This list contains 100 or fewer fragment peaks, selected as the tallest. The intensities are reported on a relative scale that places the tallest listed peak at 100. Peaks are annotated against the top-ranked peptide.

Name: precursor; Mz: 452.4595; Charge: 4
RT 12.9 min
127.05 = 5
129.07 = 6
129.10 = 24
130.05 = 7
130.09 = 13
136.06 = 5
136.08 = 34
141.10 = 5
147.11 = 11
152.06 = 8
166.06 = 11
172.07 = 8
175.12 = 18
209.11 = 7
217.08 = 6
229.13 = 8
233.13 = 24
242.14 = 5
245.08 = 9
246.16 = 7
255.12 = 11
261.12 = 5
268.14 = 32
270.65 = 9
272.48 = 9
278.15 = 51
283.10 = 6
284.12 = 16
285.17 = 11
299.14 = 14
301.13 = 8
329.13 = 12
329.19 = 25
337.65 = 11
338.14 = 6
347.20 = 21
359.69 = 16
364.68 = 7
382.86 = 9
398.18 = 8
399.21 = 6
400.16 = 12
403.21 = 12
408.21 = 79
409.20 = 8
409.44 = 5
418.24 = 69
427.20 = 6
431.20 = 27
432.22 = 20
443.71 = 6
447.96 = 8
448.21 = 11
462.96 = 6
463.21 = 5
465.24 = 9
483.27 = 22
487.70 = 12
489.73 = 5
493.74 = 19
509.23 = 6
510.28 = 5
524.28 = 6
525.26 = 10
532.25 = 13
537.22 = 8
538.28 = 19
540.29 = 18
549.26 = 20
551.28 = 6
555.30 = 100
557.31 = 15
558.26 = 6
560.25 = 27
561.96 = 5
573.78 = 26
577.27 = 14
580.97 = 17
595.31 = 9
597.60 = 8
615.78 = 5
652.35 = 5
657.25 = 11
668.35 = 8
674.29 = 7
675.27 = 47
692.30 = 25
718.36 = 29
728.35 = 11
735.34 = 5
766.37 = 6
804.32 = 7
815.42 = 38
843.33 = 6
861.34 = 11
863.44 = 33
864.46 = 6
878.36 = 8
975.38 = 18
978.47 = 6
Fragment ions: y(1) +R (175.12), y(2) +A (246.16), y(3) +T (347.20), y(4) +A (418.24), y(5) +H (555.30), y(5)^2 (278.15), y(6) +Y (718.36), y(6)^2 (359.69), y(7) +P (815.42), y(7)^2 (408.21), y(7)^3 (272.48), y(8)^2 +N (465.24), y(9)^2 +G (493.74), y(10)^2 +E (558.26), y(11)^2 +D (615.78), b(2) +QR (285.17), b(4) +YE (577.27), b(5) +D (692.30), b(7) +EG (878.36), y(2)-NH3 (229.13), y(3)-H2O (329.19), y(10)-H2O^2 (549.26), b(2)-NH3 (268.14), b(3)-NH3 (431.20), b(5)-H2O (674.29), b(5)-NH3 (675.27), b(5)-H2O^2 (337.65), b(5)-NH3^2 (338.14), b(6)-NH3 (804.32), b(7)-NH3 (861.34), b(8)-NH3 (975.38), b(8)-H2O^2 (487.70), precursor-H2O^4 (447.96), internal-GN (172.07), internal-HA (209.11), internal-ED-CO (217.08), internal-PY-CO (233.13), internal-ED (245.08), internal-PY (261.12), internal-YH (301.13), internal-PYH (398.18), imm Y (136.08), precursor-H2O^4 iso1 (448.21)
Putative IDs:
* QRYEDEGNPYHATAR | 0.99
Elemental formula: C76H111N25O27 | Calculated monoisotopic mass: 1805.8081 Da | Error: +0.4 ppm | Matched intensity: 60% | Taxon: Caulobacter vibrioides | Precursor neutral mass: 1805.809 Da | Order not fixed by the main ion series: Q1-R2, Y3-E4

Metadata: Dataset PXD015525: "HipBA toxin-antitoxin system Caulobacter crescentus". Sample organism: Caulobacter vibrioides NA1000. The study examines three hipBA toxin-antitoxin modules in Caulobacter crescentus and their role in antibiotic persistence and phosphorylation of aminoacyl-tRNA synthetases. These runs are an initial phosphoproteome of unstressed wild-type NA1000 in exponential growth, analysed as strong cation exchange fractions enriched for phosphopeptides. Sample conditions: strain: NA1000; material: cells; genotype: wild type; time: exponential phase; medium: PYE; extract: SCX fraction, IMAC phosphopeptide enrichment. The digesting enzyme was trypsin. Peptides were fragmented with HCD and the spectra were recorded on Q Exactive.